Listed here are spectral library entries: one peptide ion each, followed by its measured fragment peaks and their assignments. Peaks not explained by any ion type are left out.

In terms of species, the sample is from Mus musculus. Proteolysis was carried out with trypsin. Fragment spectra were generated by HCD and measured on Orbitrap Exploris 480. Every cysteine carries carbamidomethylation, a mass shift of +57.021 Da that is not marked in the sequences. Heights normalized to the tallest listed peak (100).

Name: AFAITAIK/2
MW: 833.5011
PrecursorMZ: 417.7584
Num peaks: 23
120.081 85 immonium F
129.103 6 y1-18
130.087 5 y1-17
147.113 11 y1
157.134 5 int(AI-28)
173.092 1 int(TA)
185.129 3 int(AI)
191.118 100 a2
219.113 35 b2
242.185 1 y2-18
260.198 10 y2
268.167 7 int(AIT-18)
286.177 8 int(AIT)
290.151 6 b3
331.235 7 y3
357.213 20 int(AITA)
382.241 3 y7(2+)
432.282 19 y4
504.284 2 b5
545.366 21 y5
598.393 2 y6-18
616.403 87 y6
763.466 9 y7
P(correct): 0.99

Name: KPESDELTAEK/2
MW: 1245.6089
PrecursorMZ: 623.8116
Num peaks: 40
129.102 67 y1-18
130.086 13 y1-17
147.113 28 y1
199.108 6 int(PE-28)
208.145 3 b2-18
209.128 5 b2-17
226.155 15 b2
227.103 7 int(PE)
243.132 3 int(EL)
258.145 12 y2-18
276.155 13 y2
329.184 3 y3-18
337.188 5 b3-18
347.194 10 y3
355.196 4 b3
429.162 3 int(PESD)
441.715 4 b8-18(2+)
448.242 11 y4
477.233 4 b9-18(2+)
550.762 4 b10(2+)
557.257 6 b5
558.205 3 int(PESDE)
559.764 53 y10(2+)
561.325 5 y5
614.808 45 parent-18(2+)
615.301 72 parent-17(2+)
671.287 4 int(PESDEL)
686.296 5 b6
690.367 8 y6
799.382 8 b7
805.396 5 y7
882.423 7 b8-18
892.430 21 y8
900.429 12 b8
953.455 4 b9-18
971.470 17 b9
1021.468 31 y9
1082.511 3 b10-18
1100.513 27 b10
1118.522 100 y10
P(correct): 0.99

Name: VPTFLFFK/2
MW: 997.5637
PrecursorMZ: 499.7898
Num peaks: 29
120.081 17 immonium F
129.102 8 y1-18
130.086 6 y1-17
147.113 14 y1
169.134 12 a2
171.113 10 int(PT-28)
181.097 4 int(PT-18)
197.128 9 b2
199.108 13 int(PT)
221.129 3 int(TF-28)
249.124 3 int(TF)
261.159 2 int(FL)
276.168 2 y2-18
294.181 9 y2
328.165 4 int(PTF-18)
346.177 3 int(PTF)
362.208 6 int(TFL)
441.249 15 y3
450.256 100 y7(2+)
459.262 5 int(PTFL)
509.278 4 int(TFLF)
554.331 12 y4
606.333 8 int(PTFLF)
701.403 30 y5
753.396 4 int(PTFLFF)
784.442 3 y6-18
802.449 51 y6
881.498 2 y7-18
899.503 34 y7
P(correct): 0.99